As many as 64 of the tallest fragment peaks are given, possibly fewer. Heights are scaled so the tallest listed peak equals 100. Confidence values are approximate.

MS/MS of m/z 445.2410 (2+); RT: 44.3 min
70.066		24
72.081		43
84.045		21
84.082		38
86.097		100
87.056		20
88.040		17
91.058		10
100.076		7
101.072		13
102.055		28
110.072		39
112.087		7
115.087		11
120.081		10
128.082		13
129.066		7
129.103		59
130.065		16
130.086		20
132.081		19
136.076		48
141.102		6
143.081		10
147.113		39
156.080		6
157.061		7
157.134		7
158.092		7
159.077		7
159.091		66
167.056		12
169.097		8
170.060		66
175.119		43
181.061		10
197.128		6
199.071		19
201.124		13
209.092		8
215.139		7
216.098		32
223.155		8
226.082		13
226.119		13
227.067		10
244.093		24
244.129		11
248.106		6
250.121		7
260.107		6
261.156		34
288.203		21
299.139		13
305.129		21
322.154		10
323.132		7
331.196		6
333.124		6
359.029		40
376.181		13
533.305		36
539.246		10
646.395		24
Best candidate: NELSSAIR
How sure: 0.95
Competing matches: none
PTMs: none; Formula: C36H64N12O14; Monoisotopic mass: 888.4665 Da; Precursor error: +1.1 ppm; Cleavages seen: 4 of 7; Measured neutral mass: 888.467 Da
Fragment ions: Imm-E-H2O 84.045, Imm-L/I 86.097, a1 87.056, Imm-E 102.055, Imm-R-NH3 112.087, y1-NH3 158.092, y1 175.119, a2 216.098, b2-H2O 226.082, b2-NH3 227.067, b2 244.093, y2 288.203, y5 533.305, y6 646.395

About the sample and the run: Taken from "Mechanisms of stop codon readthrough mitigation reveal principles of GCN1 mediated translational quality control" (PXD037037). Species listed for the study: Caenorhabditis elegans and Homo sapiens. Proteins were digested with trypsin. Fragment spectra were generated by HCD and measured on Q Exactive HF.